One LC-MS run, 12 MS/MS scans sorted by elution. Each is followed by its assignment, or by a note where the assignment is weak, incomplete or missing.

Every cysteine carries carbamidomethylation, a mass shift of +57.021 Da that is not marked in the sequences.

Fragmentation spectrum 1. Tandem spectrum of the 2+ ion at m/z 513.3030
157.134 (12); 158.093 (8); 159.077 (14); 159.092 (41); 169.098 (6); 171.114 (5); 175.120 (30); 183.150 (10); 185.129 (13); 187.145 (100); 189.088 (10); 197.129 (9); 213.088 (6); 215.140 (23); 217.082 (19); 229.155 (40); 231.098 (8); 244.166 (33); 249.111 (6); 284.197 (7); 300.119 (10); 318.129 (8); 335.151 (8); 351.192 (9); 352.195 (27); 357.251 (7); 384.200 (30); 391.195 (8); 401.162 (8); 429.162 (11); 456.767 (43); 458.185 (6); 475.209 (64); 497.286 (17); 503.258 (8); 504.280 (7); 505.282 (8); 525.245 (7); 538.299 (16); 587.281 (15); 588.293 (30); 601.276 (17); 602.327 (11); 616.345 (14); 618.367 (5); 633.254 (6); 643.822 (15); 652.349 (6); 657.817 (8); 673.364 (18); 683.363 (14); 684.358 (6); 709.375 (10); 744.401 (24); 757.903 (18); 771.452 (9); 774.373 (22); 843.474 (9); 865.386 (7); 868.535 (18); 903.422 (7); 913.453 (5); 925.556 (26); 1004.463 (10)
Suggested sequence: unidentified

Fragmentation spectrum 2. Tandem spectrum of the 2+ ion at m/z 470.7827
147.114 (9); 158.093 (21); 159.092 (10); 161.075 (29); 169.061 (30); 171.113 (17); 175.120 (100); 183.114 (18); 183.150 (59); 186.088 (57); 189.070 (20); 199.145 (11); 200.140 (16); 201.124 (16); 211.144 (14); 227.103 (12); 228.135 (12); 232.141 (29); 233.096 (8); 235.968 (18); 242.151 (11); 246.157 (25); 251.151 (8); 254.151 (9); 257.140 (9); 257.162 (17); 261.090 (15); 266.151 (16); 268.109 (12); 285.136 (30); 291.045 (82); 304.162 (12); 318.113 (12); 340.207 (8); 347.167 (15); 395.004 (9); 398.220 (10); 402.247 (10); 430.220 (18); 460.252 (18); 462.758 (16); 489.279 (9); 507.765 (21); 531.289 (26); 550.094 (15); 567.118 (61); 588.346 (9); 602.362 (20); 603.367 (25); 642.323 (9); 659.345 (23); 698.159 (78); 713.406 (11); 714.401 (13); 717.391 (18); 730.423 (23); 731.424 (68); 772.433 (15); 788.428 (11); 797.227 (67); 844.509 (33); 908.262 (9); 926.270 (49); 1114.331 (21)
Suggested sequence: PLQLSGLGR
Assignment confidence: 85%
PTMs: none
Share of listed intensity explained: 19%
Annotation: y1 +R 175.120 | y2 +G 232.141 | y4 +GL 402.247 | y5 +S 489.279 | y6 +L 602.362 | y7 +Q 730.423 | b2 +PL 211.144 | y1-NH3 158.093 | a2 183.150

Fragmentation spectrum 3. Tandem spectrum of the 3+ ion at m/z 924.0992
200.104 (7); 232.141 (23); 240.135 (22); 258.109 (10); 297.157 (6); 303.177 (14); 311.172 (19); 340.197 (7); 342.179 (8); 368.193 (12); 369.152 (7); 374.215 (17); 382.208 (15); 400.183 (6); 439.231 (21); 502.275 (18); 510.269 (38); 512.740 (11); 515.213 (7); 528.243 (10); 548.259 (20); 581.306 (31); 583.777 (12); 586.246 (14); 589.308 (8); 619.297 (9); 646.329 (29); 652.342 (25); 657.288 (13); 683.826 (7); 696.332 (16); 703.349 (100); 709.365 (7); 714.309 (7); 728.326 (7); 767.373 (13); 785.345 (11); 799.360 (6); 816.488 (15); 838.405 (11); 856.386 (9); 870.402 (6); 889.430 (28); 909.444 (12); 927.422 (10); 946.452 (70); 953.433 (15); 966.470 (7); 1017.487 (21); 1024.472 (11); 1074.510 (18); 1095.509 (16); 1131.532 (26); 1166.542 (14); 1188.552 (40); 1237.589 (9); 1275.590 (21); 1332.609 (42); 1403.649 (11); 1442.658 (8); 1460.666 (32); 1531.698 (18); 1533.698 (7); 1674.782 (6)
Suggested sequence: AAPAAGAAAGEAGEAAAGAGSGGGAGWGGSGAAAGR as its M+2 isotope
Assignment confidence: 99%
PTMs: none
Share of listed intensity explained: 75%
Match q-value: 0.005
Annotation: y2 +GR 232.141 | y3 +A 303.177 | y4 +A 374.215 | y6 +GA 502.275 | y7 +S 589.308 | y8 +G 646.329 | y9 +G 703.349 | y10 +W 889.430 | y11 +G 946.452 | y12 +A 1017.487 | y13 +G 1074.510 | y14 +G 1131.532 | y15 +G 1188.552 | y16 +S 1275.590 | y17 +G 1332.609 | y18 +A 1403.649 | y19 +G 1460.666 | y20 +A 1531.698 | b3 +AAP 240.135 | b4 +A 311.172 | b5 +A 382.208 | b6 +G 439.231 | b7 +A 510.269 | b8 +A 581.306 | b9 +A 652.342 | b10 +G 709.365 | b11 +E 838.405 | b12 +A 909.444 | b13 +G 966.470 | b14 +E 1095.509 | b15 +A 1166.542 | b16 +A 1237.589 | y19-H2O 1442.658 | internal AAG 200.104 | internal AGE 258.109 | internal PAAG 297.157 | internal PAAGA 368.193

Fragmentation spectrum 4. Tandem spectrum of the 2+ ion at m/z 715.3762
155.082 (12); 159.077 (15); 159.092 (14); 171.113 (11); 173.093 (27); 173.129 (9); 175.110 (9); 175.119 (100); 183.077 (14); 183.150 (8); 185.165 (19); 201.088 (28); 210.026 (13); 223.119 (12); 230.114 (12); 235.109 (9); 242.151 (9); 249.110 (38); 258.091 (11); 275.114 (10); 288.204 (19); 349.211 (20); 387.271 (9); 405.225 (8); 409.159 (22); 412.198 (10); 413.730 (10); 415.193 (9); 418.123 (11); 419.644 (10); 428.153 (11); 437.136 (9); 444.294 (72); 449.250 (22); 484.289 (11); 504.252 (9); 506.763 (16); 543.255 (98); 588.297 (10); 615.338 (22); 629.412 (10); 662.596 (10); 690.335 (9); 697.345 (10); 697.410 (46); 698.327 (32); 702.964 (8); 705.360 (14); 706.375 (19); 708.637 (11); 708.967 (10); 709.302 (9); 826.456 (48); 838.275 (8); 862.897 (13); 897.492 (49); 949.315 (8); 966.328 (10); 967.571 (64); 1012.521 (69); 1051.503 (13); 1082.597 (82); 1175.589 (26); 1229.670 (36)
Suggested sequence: EAFDD(-h2o)LQGKGVLR
Assignment confidence: 85%
PTMs: dehydration on D5
Share of listed intensity explained: 37%
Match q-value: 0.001
Annotation: y1 +R 175.119 | y2 +L 288.204 | y3 +V 387.271 | y4 +G 444.294 | y6 +GK 629.412 | y9 +D(-h2o)LQ 967.571 | y9++ 484.289 | y10 +D 1082.597 | y11 +F 1229.670 | y11++ 615.338 | b2 +EA 201.088 | b2-H2O 183.077 | a2 173.093 | prec-H2O++ 706.375

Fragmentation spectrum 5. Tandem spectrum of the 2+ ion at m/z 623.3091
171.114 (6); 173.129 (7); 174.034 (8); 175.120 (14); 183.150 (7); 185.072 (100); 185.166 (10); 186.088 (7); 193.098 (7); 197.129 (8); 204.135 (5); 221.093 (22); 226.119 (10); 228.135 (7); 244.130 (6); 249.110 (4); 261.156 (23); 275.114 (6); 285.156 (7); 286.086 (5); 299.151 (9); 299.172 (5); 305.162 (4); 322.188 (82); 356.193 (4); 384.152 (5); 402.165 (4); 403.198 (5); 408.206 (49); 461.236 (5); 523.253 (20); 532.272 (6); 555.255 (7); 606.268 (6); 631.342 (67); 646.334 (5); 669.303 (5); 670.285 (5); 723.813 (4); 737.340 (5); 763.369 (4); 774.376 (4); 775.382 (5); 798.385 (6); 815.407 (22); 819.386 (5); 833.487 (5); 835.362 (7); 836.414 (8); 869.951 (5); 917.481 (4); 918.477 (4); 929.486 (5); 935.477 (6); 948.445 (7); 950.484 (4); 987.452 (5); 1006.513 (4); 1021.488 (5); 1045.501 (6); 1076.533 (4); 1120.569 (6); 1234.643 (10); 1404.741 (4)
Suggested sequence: SLPLDEIN(deam)GMR
Assignment confidence: 45%
Annotation: y1 +R 175.120 | y7 835.362 | y8 +L 948.445 | y9 +P 1045.501 | y9++ 523.253 | a2 173.129

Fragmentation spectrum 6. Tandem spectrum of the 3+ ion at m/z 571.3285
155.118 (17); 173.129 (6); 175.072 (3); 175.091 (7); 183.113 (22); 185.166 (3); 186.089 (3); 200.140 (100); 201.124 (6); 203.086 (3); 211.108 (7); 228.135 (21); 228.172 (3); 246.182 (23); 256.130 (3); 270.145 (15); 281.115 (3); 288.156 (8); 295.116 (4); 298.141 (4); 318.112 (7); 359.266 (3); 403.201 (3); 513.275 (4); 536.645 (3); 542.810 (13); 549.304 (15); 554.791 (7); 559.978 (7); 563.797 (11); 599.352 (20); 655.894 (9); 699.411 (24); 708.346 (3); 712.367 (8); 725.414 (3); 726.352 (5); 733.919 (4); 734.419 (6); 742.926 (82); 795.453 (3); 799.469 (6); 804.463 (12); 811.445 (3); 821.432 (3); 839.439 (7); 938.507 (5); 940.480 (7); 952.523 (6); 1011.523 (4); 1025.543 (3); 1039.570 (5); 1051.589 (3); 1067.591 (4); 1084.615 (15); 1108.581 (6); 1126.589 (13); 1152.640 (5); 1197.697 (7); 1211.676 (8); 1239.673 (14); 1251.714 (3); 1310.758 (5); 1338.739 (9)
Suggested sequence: NLSSLLE(-h2o)DRKNTIVK
Assignment confidence: 40%
Close rivals: NLSSLLED(-h2o)RKNTIVK 25%; NLSSLLEDRKNT(-h2o)IVK 15%
Annotation under the best match: y2 +VK 246.182 | y3 +I 359.266 | y9 1084.615 | y9++ 542.810 | y10 +L 1197.697 | y10++ 599.352 | y11++ +L 655.894 | y12++ +S 699.411 | y13++ +S 742.926 | y14++ +L 799.469 | b2 +NL 228.135 | y2-H2O 228.172 | y9-NH3 1067.591 | y13-H2O++ 733.919 | y13-NH3++ 734.419 | b2-NH3 211.108 | b3-NH3 298.141 | a2 200.140 | internal LS-CO 173.129 | internal SS 175.072 | internal LS-H2O 183.113 | internal LS 201.124 | internal LSS-H2O 270.145 | internal LSS 288.156

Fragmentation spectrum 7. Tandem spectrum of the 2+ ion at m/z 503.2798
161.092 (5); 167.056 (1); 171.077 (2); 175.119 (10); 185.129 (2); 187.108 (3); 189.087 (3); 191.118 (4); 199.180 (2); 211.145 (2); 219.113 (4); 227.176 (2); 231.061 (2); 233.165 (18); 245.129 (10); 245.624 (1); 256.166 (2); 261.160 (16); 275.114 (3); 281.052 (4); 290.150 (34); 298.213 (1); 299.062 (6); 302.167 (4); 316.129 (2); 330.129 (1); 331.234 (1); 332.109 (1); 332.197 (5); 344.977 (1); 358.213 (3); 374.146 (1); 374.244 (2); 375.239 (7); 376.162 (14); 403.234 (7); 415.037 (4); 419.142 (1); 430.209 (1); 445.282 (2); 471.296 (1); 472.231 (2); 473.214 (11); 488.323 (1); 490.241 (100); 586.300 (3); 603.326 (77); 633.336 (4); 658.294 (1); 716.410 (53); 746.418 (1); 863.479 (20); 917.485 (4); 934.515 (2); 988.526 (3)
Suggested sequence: AAFLLPW(diox)R
Assignment confidence: 90%
PTMs: dioxidation on W7
Share of listed intensity explained: 85%
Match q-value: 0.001
Annotation: y1 +R 175.119 | y3 +PW(diox) 490.241 | y4 +L 603.326 | y4++ 302.167 | y5 +L 716.410 | y6 +F 863.479 | y7 +A 934.515 | b3 +AAF 290.150 | b4 +L 403.234 | y2-NH3 376.162 | y3-H2O 472.231 | y3-NH3 473.214 | y4-NH3 586.300 | y7-NH3 917.485 | a4 375.239 | internal AF-CO 191.118 | internal LL-CO 199.180 | internal LP 211.145 | internal AF 219.113 | internal LL 227.176 | internal FL-CO 233.165 | internal FL 261.160 | internal PW(diox) 316.129 | internal AFL 332.197 | internal FLL 374.244 | internal AFLL 445.282 | internal FLLP 471.296

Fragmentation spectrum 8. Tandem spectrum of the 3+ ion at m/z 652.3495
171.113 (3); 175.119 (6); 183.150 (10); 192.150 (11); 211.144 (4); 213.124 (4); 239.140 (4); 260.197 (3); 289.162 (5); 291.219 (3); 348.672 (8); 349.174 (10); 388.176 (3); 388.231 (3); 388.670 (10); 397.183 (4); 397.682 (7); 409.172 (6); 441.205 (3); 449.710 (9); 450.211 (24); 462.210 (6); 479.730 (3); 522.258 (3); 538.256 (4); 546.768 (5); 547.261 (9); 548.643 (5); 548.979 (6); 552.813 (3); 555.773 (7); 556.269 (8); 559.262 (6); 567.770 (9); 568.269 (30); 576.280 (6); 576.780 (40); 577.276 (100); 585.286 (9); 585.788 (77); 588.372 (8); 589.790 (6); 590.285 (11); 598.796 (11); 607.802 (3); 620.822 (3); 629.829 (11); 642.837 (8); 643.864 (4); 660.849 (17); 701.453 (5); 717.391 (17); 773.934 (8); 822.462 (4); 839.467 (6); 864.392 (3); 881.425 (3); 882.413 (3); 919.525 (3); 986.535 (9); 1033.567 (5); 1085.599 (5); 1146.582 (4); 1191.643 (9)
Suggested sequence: Q(-nh3)EAPLITDRFNALEQVK
Assignment confidence: 40%
Annotation: y9++ 552.813 | y11++ +TD 660.849 | y12++ +I 717.391 | y13++ +L 773.934 | y14++ +P 822.462 | y14+++ 548.643 | b4 409.172 | b5 +L 522.258 | y14+++ M+1 548.979

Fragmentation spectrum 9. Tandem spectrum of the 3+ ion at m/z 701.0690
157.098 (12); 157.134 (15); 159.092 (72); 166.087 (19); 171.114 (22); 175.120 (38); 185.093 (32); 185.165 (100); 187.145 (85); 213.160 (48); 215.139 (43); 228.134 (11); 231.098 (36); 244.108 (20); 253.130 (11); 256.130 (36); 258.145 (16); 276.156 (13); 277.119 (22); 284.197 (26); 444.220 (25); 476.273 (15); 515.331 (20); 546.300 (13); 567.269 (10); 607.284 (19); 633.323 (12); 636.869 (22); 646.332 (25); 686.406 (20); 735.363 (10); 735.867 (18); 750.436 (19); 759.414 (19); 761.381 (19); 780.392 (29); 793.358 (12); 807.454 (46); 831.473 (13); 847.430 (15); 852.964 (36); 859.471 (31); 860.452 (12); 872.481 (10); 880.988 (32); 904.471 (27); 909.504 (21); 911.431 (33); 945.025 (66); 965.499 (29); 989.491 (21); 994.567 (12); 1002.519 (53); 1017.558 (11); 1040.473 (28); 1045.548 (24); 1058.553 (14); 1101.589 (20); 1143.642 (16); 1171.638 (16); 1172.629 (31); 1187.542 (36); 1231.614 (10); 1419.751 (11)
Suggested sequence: IVAITALSE(-h2o)KKGGFEVSIEK
Assignment confidence: 25%
Close rivals: IVAITALS(-h2o)EKKGGFEVSIEK 10%
Annotation under the best match: y2 +EK 276.156 | y4 +SI 476.273 | y9 965.499 | y13 1419.751 | y16++ +TAL 852.964 | y17++ +I 909.504 | y18++ +A 945.025 | y19++ +V 994.567 | b2 +IV 213.160 | b3 +A 284.197 | y2-H2O 258.145 | a2 185.165

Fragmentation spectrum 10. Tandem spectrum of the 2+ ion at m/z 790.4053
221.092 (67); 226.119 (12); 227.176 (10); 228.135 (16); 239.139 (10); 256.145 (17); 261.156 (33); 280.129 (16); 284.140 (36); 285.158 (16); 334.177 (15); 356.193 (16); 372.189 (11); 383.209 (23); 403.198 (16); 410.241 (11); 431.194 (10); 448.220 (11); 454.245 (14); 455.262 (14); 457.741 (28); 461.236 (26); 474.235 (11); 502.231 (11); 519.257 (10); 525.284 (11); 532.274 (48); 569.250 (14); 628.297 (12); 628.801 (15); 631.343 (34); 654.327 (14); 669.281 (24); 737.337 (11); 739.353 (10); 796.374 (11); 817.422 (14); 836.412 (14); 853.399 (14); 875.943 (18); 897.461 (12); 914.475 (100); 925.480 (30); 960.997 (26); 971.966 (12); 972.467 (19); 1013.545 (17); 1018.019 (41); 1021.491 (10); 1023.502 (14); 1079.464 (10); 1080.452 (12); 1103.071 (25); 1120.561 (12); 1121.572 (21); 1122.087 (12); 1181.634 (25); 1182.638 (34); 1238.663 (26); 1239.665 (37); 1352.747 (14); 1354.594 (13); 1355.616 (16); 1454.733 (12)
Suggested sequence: HLGCVVPWVAAENK
Assignment confidence: 99%
PTMs: only the fixed ones
Share of listed intensity explained: 29%
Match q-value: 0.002
Annotation: y2 +NK 261.156 | y4 +AE 461.236 | y5 +A 532.274 | y6 +V 631.343 | y7 +W 817.422 | y8 +P 914.475 | y8++ 457.741 | y9 +V 1013.545 | y3-H2O 372.189 | internal VPW 383.209 | internal PWVA 454.245 | internal PWVAA 525.284 | internal PWVAAE 654.327

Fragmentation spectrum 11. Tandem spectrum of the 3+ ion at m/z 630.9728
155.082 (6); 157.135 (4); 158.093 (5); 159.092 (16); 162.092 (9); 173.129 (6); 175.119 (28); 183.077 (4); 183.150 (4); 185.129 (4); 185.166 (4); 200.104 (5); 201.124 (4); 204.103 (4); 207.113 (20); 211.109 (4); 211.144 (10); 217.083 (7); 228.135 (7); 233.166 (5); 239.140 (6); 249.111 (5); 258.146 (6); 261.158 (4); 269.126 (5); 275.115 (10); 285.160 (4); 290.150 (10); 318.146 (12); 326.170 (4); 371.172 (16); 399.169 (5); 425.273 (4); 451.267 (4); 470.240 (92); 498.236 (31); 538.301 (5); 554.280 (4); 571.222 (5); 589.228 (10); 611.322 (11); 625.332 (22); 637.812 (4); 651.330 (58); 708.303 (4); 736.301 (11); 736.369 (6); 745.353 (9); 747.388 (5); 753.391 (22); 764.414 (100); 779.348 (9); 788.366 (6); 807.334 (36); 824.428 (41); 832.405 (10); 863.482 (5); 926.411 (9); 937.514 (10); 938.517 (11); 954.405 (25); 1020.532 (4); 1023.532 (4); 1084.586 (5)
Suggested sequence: M(ox)SVGE(-h2o)SFAFLAQSSYIR
Assignment confidence: 45%
Close rivals: M(ox)S(-h2o)VGESFAFLAQSSYIR 20%; M(ox)SVGES(-h2o)FAFLAQSSYIR 20%
Annotation under the best match: y1 +R 175.119 | y3 +YI 451.267 | y4 +S 538.301 | y5 +S 625.332 | y6 +Q 753.391 | y7 +A 824.428 | y8 +L 937.514 | y9 +F 1084.586 | b6 589.228 | b7 +F 736.301 | b8 +A 807.334 | b9 +F 954.405 | y1-NH3 158.093 | y6-NH3 736.369 | b6-H2O 571.222 | a7 708.303 | a9 926.411 | y8 M+1 938.517

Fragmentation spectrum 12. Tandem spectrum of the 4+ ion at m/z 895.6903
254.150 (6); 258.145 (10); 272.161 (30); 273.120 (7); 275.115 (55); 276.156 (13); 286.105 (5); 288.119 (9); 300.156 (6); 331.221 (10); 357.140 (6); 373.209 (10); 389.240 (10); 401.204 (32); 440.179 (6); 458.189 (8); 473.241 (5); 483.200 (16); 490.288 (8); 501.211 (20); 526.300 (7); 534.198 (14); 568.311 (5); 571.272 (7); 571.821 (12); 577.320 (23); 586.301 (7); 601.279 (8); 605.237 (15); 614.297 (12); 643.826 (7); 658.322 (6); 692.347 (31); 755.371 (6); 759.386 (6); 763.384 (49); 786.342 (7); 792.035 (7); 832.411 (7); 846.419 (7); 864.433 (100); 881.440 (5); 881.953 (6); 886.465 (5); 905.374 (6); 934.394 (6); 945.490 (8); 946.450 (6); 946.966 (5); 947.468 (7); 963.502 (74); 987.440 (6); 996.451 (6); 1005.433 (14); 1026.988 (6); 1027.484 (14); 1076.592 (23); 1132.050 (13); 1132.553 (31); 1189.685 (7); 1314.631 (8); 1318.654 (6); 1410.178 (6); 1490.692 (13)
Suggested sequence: KLDNCKPCGGAIPLCMVEEFDLPMEIIDRR as its M+3 isotope
Assignment confidence: 90%
PTMs: only the fixed ones
Share of listed intensity explained: 14%
Annotation: y2 +RR 331.221 | y9++ 571.821 | y14++ 881.440 | y15++ +M 946.966 | y16++ +C 1026.988 | y18++ +PL 1132.050 | b6 759.386 | b11++ 601.279 | b12 +I 1314.631 | y15++ M+1 947.468 | y16++ M+1 1027.484 | y18++ M+1 1132.553

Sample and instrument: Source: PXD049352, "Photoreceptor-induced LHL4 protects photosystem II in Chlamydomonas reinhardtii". Derived from Chlamydomonas reinhardtii. The enzyme used for digestion was trypsin. Instrument of acquisition: Orbitrap Exploris 480.